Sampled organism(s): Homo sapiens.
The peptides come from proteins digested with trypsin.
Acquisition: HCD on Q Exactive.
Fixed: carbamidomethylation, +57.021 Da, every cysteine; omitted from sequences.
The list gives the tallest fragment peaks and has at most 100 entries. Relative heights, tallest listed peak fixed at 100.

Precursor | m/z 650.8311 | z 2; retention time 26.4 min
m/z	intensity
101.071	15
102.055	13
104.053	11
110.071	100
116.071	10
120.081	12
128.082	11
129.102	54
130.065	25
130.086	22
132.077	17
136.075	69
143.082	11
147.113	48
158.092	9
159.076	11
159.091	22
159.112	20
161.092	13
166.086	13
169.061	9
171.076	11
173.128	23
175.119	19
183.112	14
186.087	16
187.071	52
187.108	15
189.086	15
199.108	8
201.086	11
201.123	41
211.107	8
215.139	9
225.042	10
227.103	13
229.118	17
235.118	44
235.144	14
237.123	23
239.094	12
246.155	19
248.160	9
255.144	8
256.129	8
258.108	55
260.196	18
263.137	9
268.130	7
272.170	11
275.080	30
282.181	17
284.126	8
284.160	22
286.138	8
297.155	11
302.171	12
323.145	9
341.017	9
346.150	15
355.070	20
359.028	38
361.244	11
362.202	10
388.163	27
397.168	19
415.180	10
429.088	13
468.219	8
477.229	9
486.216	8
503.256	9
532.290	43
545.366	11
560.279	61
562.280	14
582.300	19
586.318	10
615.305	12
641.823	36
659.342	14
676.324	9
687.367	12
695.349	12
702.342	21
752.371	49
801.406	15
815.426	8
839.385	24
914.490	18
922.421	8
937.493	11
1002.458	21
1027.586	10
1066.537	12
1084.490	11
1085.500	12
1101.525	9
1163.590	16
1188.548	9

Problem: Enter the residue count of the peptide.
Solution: Residue count: 11.

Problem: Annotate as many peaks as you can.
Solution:
y1 +K: 147.113
y2 +L: 260.196
y3 +T: 361.244
y5 +LA: 545.366
y8 +NYD: 937.493
y9 +E: 1066.537
y10 +P: 1163.590
y10^2+: 582.300
b2 +HP: 235.118
y1-18: 129.102
y1-17: 130.086
b3-18: 346.150
precursor-18^2+: 641.823
immonium E: 102.055
immonium H: 110.071
immonium Y: 136.075

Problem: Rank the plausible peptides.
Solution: HPENYDLATLK (prob. 99%)

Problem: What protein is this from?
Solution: General transcription factor II-I repeat domain-containing protein 2A (GTF2IRD2, Q86UP8), residues 156 to 166; it is shared, with other genes numbering 2.